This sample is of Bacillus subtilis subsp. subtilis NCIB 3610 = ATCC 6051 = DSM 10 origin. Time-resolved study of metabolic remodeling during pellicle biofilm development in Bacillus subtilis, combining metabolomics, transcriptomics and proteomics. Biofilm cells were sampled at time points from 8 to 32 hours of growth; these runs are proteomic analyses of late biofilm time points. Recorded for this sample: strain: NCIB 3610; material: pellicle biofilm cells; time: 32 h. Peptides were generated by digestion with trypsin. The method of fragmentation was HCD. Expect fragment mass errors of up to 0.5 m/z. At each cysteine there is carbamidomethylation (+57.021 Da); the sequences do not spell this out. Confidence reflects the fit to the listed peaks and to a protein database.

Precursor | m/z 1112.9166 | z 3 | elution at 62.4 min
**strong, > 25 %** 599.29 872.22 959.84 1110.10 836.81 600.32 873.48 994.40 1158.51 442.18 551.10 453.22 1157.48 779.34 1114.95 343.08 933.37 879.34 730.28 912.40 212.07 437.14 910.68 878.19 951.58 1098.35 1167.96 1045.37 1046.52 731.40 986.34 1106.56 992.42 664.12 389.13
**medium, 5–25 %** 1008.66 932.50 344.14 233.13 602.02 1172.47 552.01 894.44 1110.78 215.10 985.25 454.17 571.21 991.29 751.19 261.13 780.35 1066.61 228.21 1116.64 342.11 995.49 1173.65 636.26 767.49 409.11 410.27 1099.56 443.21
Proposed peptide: TLKVELNNPTPYFTELTAFYTYMPINKK
Posterior probability: 90%
Elemental formula: C157H238N34O44S; Precursor error: +3.8 ppm; Explained intensity: 29%; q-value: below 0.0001; Protein: Oligopeptide ABC transporter periplasmic oligopeptide-binding protein OppA (oppA, A0A165B611); Location: 169-196; Organism: Bacillus subtilis; Neutral mass: 3335.728 Da; Residues whose order the peaks leave open: T1-L2, L6-N8, P9-F13, T14-F19, T21-Y22, P24-I25, N26-K28
Peak assignments: 389.13 is y3+, 599.29 is y5+, 730.28 is y6+, 994.40 is y8+, 1157.48 is y9+, 910.68 is y15++, 215.10 is b2+, 343.08 is b3+, 442.18 is b4+, 571.21 is b5+, 912.40 is b8+, 1172.47 is b20++, 894.44 is b8-H2O+, 992.42 is b9-NH3+, 600.32 is y5+ 13C, 995.49 is y8+ 13C